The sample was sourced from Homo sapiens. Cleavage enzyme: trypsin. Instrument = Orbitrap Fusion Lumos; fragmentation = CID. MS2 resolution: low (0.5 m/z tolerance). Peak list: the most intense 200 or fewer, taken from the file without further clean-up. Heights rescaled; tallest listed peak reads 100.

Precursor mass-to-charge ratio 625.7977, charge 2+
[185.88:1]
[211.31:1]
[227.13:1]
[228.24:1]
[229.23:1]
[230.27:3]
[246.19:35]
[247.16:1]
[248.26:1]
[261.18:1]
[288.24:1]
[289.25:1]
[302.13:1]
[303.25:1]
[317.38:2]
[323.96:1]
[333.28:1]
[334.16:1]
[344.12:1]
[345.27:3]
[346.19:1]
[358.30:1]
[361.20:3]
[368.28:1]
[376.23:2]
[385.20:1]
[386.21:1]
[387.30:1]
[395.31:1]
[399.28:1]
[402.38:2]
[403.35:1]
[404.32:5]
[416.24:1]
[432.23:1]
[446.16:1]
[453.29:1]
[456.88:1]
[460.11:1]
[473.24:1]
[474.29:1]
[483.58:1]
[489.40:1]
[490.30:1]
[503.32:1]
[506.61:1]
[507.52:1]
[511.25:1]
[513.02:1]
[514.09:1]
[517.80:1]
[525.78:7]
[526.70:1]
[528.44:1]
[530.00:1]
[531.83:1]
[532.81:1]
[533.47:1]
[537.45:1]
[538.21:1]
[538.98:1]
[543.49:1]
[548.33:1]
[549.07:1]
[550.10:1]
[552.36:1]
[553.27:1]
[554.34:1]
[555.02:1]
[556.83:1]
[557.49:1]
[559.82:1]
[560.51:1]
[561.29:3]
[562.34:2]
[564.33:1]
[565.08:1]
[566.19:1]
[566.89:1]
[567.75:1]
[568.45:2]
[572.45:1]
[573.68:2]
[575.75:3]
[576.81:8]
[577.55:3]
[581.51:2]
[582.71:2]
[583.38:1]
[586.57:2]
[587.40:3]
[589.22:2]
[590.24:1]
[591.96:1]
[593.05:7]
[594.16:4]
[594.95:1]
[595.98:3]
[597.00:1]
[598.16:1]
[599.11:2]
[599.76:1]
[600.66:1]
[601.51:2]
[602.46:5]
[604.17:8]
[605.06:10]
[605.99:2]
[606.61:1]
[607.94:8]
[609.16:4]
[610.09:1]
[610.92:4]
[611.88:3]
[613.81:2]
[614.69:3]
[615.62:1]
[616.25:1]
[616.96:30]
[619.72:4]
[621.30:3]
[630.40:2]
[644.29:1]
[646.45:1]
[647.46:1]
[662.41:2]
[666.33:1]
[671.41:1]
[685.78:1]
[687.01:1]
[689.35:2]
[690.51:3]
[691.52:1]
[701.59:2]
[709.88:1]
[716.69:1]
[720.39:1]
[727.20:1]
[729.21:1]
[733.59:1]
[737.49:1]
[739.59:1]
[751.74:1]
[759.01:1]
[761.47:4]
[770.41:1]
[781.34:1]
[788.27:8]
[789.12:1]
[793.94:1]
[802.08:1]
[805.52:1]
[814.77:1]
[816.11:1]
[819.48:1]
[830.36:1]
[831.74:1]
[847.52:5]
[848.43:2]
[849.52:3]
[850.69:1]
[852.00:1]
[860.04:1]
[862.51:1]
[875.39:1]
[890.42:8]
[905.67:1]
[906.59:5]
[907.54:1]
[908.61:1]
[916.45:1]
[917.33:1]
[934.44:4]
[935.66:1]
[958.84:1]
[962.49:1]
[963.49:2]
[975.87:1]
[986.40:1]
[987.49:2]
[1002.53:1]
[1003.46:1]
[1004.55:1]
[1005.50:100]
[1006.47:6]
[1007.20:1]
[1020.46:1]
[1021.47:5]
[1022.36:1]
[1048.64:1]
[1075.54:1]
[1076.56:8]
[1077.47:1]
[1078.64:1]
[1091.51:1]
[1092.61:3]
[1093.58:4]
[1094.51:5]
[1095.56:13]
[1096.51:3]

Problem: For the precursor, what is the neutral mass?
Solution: It comes to 1249.581 Da, via (m/z − 1.00728) × 2.

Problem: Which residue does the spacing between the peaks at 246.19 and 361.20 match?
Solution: The spacing comes out at 115.01. That corresponds to aspartate (D), residue mass 115.03.

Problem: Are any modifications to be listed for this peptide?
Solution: Yes, specifically a TMT 6/10/11-plex tag on the N-terminus.

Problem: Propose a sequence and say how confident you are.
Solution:
1) (+229.16)-SSPEMEDAR, 0.98

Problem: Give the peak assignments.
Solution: [(246.19, "y(2)+"), (317.38, "b(1)+"), (361.20, "y(3)+"), (404.32, "b(2)+"), (616.96, "p-H2O++"), (621.30, "y(5)+"), (761.47, "b(5)+"), (847.52, "y(7)+"), (848.43, "y(7)+ isotope"), (890.42, "b(6)+"), (934.44, "y(8)+"), (987.49, "b(7)-H2O+"), (1005.50, "b(7)+"), (1006.47, "b(7)+ isotope"), (1076.56, "b(8)+"), (1077.47, "b(8)+ isotope")]